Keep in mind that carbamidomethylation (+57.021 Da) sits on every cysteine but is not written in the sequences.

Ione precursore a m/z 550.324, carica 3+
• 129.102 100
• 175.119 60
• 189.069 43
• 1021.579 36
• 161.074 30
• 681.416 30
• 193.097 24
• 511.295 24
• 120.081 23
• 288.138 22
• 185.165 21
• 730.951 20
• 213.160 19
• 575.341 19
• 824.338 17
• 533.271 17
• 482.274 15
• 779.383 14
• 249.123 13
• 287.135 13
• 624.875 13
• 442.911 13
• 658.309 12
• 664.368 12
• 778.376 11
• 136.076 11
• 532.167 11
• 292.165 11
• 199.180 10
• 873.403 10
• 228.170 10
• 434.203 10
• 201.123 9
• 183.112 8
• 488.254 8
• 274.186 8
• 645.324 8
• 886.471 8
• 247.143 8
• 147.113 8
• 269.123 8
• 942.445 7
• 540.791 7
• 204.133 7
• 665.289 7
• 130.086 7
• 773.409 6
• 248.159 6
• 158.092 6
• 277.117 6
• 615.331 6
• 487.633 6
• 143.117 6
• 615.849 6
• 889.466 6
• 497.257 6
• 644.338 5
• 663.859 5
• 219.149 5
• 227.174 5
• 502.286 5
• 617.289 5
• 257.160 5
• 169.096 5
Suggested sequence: GMVLVKPNSIKPHTK (almost certain)
Modifications: none
Bond coverage: 8 of 14
Order taken from the database: G1-M2, P7-K11, P12-H13
Peaks accounted for:
y1-H2O 129.102
y1-NH3 130.086
y1 147.113
a2 161.074
b2 189.069
y2 248.159
b3 288.138
y4 482.274
y13+++ 487.633
y9-H2O++ 502.286
y9++ 511.295
y10++ 575.341
y11++ 624.875
y12++ 681.416
y13++ 730.951
y9 1021.579

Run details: Peptides were produced with trypsin as the protease. Mass spectrometer Q Exactive, fragmentation HCD.